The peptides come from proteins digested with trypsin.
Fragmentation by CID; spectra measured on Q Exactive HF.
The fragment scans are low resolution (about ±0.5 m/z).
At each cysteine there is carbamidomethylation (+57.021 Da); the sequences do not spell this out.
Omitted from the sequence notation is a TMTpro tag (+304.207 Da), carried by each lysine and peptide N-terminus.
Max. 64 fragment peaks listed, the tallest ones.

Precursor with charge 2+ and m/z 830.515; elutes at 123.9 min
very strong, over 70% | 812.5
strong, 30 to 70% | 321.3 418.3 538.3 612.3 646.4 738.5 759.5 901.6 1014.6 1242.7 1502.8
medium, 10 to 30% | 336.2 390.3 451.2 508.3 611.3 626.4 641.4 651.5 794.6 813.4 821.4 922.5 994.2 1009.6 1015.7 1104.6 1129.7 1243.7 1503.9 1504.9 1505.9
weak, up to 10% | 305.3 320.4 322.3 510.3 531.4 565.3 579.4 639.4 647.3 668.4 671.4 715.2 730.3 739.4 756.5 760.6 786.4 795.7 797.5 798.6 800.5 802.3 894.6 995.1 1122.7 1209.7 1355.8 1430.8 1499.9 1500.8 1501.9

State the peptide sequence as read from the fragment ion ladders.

The 2+ precursor ion, m/z 830.515, has neutral mass 1659.015 Da.

y series read C-terminus first; origin at water plus a proton (19.018):
y2 538.3: +519.3 = a gap consistent with K(+304.21) + S
y3 651.5: +113.2 = L/I
y4 738.5: +87.0 = S
y5 901.6: +163.1 = Y
y6 1014.6: +113.0 = L/I
y7 1129.7: +115.1 = D
y8 1242.7: +113.0 = L/I
What is left from the last y ion to MH+: 417.3 = L/I with the terminal +304.21

For the b series, read from the N-terminus and start from a proton (1.007):
b1 418.3: +417.3 = L/I with the terminal +304.21
b2 531.4: +113.1 = L/I
b3 646.4: +115.0 = D
b4 759.5: +113.1 = L/I
b5 922.5: +163.0 = Y
b6 1009.6: +87.1 = S
b7 1122.7: +113.1 = L/I
b8 1209.7: +87.0 = S
Step from the last b ion to MH+ less water: 432.3 = K(+304.21)

The peptide assignment is ILDLYSLSK, for which the calculated mass is 1659.010 Da. Note that the steps do not separate L from I.

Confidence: near certain
Fragment assignments: a1 (390.3); b1 (418.3); y1 or y5(2+) (451.2); y6(2+) (508.3); b2 (531.4); y2 (538.3); y7(2+) (565.3); b3 (646.4); b3+i (647.3); y3 (651.5); y4 (738.5); y4+i (739.4); b4 (759.5); b4+i (760.6); precursor-H2O(2+) (821.4); a5 (894.6); y5 (901.6); b5 (922.5); b6 (1009.6); y6 (1014.6); y6+i (1015.7); b7-H2O (1104.6); b7 (1122.7); y7 (1129.7); b8 (1209.7); y8 (1242.7); y8+i (1243.7)